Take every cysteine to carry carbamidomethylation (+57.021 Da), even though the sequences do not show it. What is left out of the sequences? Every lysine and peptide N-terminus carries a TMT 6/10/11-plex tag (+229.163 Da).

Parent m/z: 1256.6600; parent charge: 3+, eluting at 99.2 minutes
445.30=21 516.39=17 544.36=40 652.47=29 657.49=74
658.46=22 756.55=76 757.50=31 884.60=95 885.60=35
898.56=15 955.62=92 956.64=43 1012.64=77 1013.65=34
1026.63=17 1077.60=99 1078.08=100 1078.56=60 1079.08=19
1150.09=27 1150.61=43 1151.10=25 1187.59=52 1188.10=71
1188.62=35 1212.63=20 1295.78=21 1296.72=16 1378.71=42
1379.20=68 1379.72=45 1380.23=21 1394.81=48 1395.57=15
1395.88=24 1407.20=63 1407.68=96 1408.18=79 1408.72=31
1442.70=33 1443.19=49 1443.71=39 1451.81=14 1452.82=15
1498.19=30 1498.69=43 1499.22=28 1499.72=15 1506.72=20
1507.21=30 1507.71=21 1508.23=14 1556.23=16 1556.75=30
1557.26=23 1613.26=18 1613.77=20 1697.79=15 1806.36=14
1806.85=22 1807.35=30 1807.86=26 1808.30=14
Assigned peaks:
  652.47 y3
  898.56 y5
  1026.63 y6
  1212.63 y8
  1077.60 y14^2
  1187.59 y16^2
  1378.71 y19^2
  1407.68 y20^2
  1443.19 y21^2
  1507.21 y22^2
  1556.75 y23^2
  1613.26 y24^2
  445.30 b3
  544.36 b4
  657.49 b5
  756.55 b6
  884.60 b7
  955.62 b8
  1012.64 b9
  1295.78 b11
  1394.81 b12
  1451.81 b13
  1150.09 y15-18^2
  516.39 a4
  658.46 b5 iso1
  757.50 b6 iso1
  885.60 b7 iso1
  956.64 b8 iso1
  1013.65 b9 iso1
  1296.72 b11 iso1
  1452.82 b13 iso1
Putative peptide: AGSVLVQAGPWVGYE(-18.01)QANCKGEQFVFEK
Estimated probability: 75%
Competing matches: AGSVLVQAGPWVGYEQANCKGE(-18.01)QFVFEK - 10%
Same sequence; the site is what is uncertain.
Neutral mass: 3766.958 Da

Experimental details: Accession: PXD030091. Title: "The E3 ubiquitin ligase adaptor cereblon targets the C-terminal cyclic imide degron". The study covers Homo sapiens and Bos taurus. The study maps C-terminal cyclic imide post-translational modifications in proteins and tests whether the E3 ligase adaptor cereblon recognises them as degrons. Proteomes of tissues (red blood cells, bovine lens) and human cell lines were profiled by TMT-labelled quantitative proteomics to see how cereblon regulates these modifications globally. The sample: material: eye lens; extract: tryptic peptides, high-pH reversed-phase fraction; fraction: 4. The digesting enzyme was trypsin. Mass spectrometer: Orbitrap Fusion Lumos. Fragmentation method: CID. Expect fragment mass errors of up to 0.5 m/z.